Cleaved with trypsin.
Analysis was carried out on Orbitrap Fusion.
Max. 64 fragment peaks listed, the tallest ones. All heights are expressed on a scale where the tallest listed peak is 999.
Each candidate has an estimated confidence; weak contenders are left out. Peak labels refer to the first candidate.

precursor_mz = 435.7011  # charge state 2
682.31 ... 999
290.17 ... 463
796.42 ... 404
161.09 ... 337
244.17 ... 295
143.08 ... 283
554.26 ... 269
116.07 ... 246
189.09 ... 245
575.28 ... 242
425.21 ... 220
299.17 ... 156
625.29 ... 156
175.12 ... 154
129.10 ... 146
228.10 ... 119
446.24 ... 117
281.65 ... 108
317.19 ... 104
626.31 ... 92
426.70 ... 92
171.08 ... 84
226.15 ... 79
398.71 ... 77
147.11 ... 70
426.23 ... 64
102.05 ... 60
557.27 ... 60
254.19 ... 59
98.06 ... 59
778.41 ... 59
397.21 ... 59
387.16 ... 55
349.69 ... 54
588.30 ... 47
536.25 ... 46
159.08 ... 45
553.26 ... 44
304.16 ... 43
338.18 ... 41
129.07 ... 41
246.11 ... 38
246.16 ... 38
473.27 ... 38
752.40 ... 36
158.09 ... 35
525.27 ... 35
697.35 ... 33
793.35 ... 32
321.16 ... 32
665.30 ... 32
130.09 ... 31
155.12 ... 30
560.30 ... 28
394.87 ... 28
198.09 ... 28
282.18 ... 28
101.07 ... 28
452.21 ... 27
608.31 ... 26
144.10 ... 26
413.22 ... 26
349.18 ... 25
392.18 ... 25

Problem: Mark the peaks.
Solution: 682.31: y6, 161.09: a2, 554.26: y4, 189.09: b2, 425.21: y3, 625.29: y5, 175.12: y1, 228.10: b3-H2O, 426.70: prec-H2O 2+, 171.08: b2-H2O, 102.05: immonium E, 159.08: internal TG, 338.18: y2, 129.07: internal GA, 246.11: b3, 158.09: y1-NH3, 321.16: y2-NH3, 101.07: internal GA-CO, 392.18: y7 2+

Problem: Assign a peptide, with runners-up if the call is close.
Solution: STGAESYR, almost certain, 99%

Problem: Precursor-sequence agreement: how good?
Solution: The error is -0.3 ppm, given a calculated m/z of 435.7012.

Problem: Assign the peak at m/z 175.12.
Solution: At m/z 175.12 the ion is y1, which denotes the last residue (R), charge 1+.